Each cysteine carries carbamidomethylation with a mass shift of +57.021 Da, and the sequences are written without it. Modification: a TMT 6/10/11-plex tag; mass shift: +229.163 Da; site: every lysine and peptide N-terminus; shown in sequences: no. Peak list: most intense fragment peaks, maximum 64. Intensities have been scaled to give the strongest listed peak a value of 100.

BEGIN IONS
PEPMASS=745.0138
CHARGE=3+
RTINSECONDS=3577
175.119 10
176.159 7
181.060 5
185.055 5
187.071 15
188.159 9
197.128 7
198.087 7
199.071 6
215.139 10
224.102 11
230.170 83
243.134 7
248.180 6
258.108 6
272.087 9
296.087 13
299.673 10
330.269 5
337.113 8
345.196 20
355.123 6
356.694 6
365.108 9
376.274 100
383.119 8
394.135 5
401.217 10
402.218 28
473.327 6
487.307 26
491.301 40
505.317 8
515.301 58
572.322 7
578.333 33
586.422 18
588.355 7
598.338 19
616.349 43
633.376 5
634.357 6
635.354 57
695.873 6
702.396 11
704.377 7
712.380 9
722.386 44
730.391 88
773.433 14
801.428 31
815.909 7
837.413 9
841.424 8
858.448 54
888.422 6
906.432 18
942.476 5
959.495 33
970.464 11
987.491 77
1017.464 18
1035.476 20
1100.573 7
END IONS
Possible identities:
* DGLTNAGELES[Phospho]DSGSDK	very strong, 99%
Formula: C82[13C]8H148N21[15N]2O40P; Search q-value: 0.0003; From protein: Polycomb complex protein BMI-1 (BMI1, P35226); Position in protein: 241-257; Observed mass: 2232.020 Da
Interpreted peaks:
376.27: y1
491.30: y2
578.33: y3
635.35: y4
722.39: y5
837.41: y6
345.20: b1
402.22: b2
515.30: b3
616.35: b4
730.39: b5
801.43: b6
858.45: b7
987.49: b8
1100.57: b9
704.38: y5-18
906.43: y7-98
1035.48: y8-98
598.34: b4-18
712.38: b5-18
841.42: b7-17
970.46: b8-17
487.31: a3
588.36: a4
702.40: a5
773.43: a6
959.50: a8
187.07: int. GE
197.13: int. LT-18
215.14: int. LT
243.13: int. EL
258.11: int. AGE
230.17: whole tag

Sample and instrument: Taxon: Homo sapiens. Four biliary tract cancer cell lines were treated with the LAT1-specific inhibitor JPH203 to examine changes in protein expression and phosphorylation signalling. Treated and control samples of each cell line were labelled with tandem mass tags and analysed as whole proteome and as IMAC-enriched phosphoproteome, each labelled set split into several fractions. Sample details: strain: KKU-213; material: biliary tract cancer cells; extract: IMAC phosphopeptide enrichment. The digestion used trypsin. The mass spectrometer used for acquisition was Q Exactive.